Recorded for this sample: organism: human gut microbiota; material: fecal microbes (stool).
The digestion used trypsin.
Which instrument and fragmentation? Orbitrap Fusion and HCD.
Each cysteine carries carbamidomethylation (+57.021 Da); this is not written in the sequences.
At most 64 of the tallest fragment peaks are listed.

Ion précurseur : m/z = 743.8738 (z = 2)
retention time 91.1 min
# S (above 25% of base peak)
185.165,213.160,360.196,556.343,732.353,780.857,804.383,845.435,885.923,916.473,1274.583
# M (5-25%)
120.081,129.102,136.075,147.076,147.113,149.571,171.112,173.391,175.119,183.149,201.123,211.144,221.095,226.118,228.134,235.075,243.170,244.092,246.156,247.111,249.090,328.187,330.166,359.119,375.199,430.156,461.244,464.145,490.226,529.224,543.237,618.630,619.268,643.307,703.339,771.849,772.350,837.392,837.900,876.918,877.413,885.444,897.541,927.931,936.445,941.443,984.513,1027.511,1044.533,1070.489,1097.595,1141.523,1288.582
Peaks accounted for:
ion	m/z
a2	185.165
y11	1274.583
b2	213.160
y6	732.353
y8	916.473
y7	845.435
y1	175.119
y5	619.268
int(DDQ)	359.119
y9	1044.533
int(DDQA)	430.156
y2	246.156
y3	375.199
b3	328.187
y4	490.226
y9-NH3	1027.511
Possible sequences:
#1 IVDDQAILEDEAR, probability 99%
Modifications: none
Theoretical neutral mass: 1485.7311 Da
Precursor error: +1.3 ppm
Measured neutral mass: 1485.733 Da
Residues the ladder does not order: I1-V2
Looks chimeric with: IVM(+15.99)TPIGTNFAEHTGEVNER, 3+, precursor 744.36. Ions: b3 360.196, b4 461.244, y6 703.339, y7 804.383, y8 941.443, y9 1070.489, y10 1141.523